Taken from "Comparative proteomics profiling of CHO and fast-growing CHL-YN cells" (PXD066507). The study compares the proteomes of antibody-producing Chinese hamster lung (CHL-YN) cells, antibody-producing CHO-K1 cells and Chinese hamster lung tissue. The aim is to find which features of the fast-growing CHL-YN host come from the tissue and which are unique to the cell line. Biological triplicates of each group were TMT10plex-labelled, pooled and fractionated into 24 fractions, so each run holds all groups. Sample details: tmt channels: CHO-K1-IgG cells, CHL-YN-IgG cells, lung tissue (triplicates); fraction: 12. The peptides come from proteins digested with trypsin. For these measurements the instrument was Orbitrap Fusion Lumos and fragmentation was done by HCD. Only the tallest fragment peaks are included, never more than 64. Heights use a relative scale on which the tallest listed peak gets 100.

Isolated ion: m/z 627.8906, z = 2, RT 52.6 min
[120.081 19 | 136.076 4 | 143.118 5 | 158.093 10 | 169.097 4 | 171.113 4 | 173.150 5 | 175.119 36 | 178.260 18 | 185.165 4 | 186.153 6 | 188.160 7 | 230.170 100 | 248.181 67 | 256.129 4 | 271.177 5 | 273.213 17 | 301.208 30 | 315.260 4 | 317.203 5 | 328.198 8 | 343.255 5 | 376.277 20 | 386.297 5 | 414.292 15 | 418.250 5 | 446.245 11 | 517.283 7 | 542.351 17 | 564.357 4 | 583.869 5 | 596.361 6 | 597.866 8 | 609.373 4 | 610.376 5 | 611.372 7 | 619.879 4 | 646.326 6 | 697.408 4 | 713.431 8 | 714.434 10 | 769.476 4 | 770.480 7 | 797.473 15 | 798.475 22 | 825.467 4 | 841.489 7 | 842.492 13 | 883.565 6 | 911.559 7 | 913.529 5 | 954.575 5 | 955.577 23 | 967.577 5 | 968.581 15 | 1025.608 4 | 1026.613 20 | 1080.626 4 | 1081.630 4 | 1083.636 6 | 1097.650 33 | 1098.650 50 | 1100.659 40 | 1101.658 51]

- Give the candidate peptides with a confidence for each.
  {"[+229.1629]-ALQSPALGLR": 0.99}

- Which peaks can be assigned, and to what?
  158.093 [y1-NH3]; 175.119 [y1]; 230.170 [tag ion]; 256.129 [internal SPA]; 271.177 [y2-NH3]; 273.213 [a1]; 301.208 [b1]; 328.198 [y3-NH3]; 386.297 [a2]; 414.292 [b2]; 542.351 [b3]; 609.373 [y6-NH3]; 611.372 [b4-H2O]; 713.431 [y7]; 769.476 [a6]; 797.473 [b6]; 841.489 [y8]; 954.575 [y9]; 967.577 [b8]